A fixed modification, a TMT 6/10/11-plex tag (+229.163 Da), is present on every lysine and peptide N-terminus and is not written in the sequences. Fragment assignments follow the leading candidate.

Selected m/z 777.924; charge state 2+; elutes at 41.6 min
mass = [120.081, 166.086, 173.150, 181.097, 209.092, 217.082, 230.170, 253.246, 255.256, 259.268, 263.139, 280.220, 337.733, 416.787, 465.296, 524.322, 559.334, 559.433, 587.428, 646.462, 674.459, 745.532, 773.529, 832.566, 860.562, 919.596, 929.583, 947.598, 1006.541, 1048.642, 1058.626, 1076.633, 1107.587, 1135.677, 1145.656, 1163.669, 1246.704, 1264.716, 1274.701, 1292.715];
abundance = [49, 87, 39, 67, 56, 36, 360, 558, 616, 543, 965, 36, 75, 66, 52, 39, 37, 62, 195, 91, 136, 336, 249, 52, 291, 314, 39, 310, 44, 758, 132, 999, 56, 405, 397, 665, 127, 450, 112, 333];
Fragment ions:
  166.086 y1
  263.139 y2
  587.428 b1
  674.459 b2
  773.529 b3
  860.562 b4
  947.598 b5
  1076.633 b6
  1163.669 b7
  1292.715 b8
  929.583 b5-H2O
  465.296 b5-H2O²⁺
  1058.626 b6-H2O
  1145.656 b7-H2O
  1274.701 b8-H2O
  559.433 a1
  646.462 a2
  745.532 a3
  832.566 a4
  919.596 a5
  1048.642 a6
  1135.677 a7
  1264.716 a8
  217.082 int SE
  120.081 immonium F
  230.170 intact tag
Candidate sequences:
1. KSVSSESEPF (0.99)
PTMs: only the fixed ones | Formula: C63[13C]8H113N13[15N]2O23 | Monoisotopic mass: 1553.8343 Da | Backbone bonds with an ion: 9 of 9 | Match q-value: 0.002 | Peptide ends: one end was not made by the enzyme | Residues whose order the peaks leave open: none

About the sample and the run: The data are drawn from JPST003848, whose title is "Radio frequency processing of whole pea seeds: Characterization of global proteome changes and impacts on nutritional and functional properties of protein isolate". Sample origin: Lathyrus oleraceus subsp. oleraceus. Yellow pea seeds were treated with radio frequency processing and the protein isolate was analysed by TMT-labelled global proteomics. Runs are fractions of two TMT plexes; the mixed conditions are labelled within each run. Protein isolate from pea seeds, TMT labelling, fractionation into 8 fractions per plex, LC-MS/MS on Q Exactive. The digestion used trypsin. The mass spectrometer used for acquisition was Q Exactive.